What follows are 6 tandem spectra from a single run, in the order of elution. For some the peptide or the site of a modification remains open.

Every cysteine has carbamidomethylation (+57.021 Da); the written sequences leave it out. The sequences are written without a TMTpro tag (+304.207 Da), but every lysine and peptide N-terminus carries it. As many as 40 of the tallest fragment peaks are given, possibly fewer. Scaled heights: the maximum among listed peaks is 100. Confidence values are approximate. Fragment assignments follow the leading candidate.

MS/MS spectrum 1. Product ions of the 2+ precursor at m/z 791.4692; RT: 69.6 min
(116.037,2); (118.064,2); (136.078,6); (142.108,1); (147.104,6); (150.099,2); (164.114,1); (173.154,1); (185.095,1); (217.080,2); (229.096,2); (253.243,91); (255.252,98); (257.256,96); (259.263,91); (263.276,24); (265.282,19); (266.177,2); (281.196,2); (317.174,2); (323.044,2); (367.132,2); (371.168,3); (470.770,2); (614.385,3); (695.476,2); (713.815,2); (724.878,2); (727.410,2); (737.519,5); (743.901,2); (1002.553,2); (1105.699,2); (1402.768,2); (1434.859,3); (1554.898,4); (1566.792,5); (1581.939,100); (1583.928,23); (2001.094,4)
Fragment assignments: -
Plausible peptides: none found

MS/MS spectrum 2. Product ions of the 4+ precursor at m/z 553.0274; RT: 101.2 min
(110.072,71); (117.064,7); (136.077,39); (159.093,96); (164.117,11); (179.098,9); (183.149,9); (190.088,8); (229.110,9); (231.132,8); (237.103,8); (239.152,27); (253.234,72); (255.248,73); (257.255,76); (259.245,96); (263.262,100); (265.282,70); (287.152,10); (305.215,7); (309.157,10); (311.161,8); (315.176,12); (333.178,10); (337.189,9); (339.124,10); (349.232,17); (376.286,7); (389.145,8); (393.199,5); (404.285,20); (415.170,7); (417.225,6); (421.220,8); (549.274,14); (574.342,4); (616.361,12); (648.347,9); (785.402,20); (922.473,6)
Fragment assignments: y5 (549.274), y6 +V (648.347), y7 +H (785.402), y7(2+) (393.199), y8 +H (922.473), b1 +V (404.285), b3 +PD (616.361), a1 (376.286), SWD internal (389.145), imm(H) (110.072), imm(Y) (136.077), imm(W) (159.093), cleaved tag (305.215)
Plausible peptides:
* VPDPSWDWHHVGPGYR (90%)

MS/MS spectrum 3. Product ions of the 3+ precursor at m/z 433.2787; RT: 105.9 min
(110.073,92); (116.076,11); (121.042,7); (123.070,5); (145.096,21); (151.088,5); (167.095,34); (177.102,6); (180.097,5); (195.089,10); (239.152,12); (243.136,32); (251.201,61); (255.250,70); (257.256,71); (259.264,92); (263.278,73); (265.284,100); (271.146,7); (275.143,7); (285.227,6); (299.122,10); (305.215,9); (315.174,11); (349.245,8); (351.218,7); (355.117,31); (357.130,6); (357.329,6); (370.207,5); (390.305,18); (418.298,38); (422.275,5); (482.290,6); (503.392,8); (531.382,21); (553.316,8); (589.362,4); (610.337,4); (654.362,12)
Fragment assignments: y4 (482.290), y5 +A (553.316), y6 +T (654.362), b1 +L (418.298), b2 +I (531.382), a1 (390.305), a2 (503.392), imm(H) (110.073), cleaved tag (305.215)
Plausible peptides:
* LILTALGHR (65%)
* something else (35%)

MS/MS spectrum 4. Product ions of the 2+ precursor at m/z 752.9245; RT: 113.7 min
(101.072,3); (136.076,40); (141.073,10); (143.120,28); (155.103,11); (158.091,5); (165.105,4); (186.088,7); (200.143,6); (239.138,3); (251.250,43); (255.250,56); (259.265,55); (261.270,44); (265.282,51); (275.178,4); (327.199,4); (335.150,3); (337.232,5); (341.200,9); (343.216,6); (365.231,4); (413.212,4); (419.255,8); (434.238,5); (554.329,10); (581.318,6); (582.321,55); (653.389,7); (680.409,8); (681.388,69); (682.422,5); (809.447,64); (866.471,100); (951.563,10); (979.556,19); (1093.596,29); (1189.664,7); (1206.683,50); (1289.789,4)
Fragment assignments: -
Plausible peptides: none found

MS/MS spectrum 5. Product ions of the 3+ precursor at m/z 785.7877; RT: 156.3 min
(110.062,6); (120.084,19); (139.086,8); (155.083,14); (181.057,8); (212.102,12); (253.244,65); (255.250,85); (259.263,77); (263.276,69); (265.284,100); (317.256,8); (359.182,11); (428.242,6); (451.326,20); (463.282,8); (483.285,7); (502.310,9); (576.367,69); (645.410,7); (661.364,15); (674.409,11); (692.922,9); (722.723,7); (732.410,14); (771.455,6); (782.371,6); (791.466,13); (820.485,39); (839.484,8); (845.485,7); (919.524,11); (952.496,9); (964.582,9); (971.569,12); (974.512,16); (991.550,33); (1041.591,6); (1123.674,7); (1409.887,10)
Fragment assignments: -
Plausible peptides: no confident match

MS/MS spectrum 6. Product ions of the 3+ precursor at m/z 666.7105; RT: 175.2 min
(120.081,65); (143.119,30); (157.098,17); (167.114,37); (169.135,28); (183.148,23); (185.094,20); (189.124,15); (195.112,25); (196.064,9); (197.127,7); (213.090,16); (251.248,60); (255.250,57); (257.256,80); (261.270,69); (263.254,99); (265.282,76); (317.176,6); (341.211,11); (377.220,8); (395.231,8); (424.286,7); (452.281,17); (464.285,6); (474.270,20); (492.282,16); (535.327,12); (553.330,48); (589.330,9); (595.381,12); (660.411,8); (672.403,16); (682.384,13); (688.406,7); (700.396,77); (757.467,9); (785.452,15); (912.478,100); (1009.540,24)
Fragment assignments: -
Plausible peptides: unknown

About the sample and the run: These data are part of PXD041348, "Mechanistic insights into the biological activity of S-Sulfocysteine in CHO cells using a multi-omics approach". organism=Cricetulus griseus. Experimental condition: run type: fraction series; strain: CHO-K1 GS; material: cells; extract: tryptic peptides, high pH reversed-phase fraction; fraction: fraction 4. The proteins underwent trypsin digestion. Note that the instrument was timsTOF Pro.